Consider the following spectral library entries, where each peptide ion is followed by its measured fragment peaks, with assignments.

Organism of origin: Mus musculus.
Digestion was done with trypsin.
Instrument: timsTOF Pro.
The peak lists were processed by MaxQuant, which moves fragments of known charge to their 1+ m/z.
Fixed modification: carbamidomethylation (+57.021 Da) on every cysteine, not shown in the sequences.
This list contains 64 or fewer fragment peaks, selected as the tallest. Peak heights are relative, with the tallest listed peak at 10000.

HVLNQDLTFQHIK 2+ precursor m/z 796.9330
<pre>
209.140 : 250 a2
244.094 : 256
251.152 : 239
332.204 : 798 b3-H2O
355.172 : 273
377.168 : 339
385.220 : 345
398.217 : 198
403.155 : 306
482.287 : 262
490.257 : 245
507.301 : 360
516.254 : 245
542.298 : 192
559.758 : 320
588.289 : 242
589.791 : 237 b10-H2O 2+
592.324 : 470 b5
621.331 : 281
622.830 : 290
624.286 : 253
654.356 : 287
658.823 : 284 b11-NH3 2+
664.863 : 273
667.338 : 909 b11 2+
672.386 : 708 y5
682.669 : 261
687.983 : 343
702.378 : 381
707.361 : 301 b6
724.872 : 247
724.914 : 254
725.383 : 203
728.905 : 307
756.340 : 350
786.442 : 214
787.921 : 281 parent-H2O 2+
788.434 : 865 parent-NH3 2+
788.917 : 614
798.838 : 242
803.423 : 325 b7-NH3
820.434 : 705 b7
827.419 : 339
886.505 : 262 y7
914.544 : 220
921.494 : 247 b8
922.497 : 365
939.498 : 224
948.961 : 245
1025.976 : 309
1052.001 : 306
1139.574 : 370
1159.615 : 212
1176.079 : 251
1196.607 : 499 b10
1218.625 : 278
1228.611 : 304
1334.654 : 1702
1344.587 : 434
1356.737 : 1187 y11
1446.744 : 540 b12
1455.812 : 770 y12
1592.848 : 10000
1596.883 : 831
</pre>
Reliability: near certain